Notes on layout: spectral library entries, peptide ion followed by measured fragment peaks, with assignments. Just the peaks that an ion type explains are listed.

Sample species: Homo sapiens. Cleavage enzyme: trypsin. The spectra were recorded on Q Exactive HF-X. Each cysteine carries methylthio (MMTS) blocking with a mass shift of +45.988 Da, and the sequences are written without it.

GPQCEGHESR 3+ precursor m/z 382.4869
101.071 14 immonium Q
102.055 39 immonium E
110.072 100 immonium H
112.087 16 immonium R-NH3
127.087 36 a2
155.081 17 b2
158.093 31 y1-NH3
167.093 10 internal GH-CO
175.119 74 y1
195.087 13 internal GH
226.118 8 internal PQ
262.151 35 y2
264.629 11 y4 2+
267.108 9 internal HE
373.182 10 y3-H2O
391.193 19 y3
Probability correct: 0.99

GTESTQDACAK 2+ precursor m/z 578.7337
102.056 45 immonium E
129.102 81 y1-H2O
130.087 20 y1-NH3
131.082 31 a2
141.066 59 b2-H2O
147.113 49 y1
159.077 45 b2
270.109 29 b3-H2O
553.215 39 y5
569.729 31 parent-H2O 2+
681.264 27 y6
782.314 35 y7
869.350 100 y8
998.399 40 y9
Probability correct: 0.99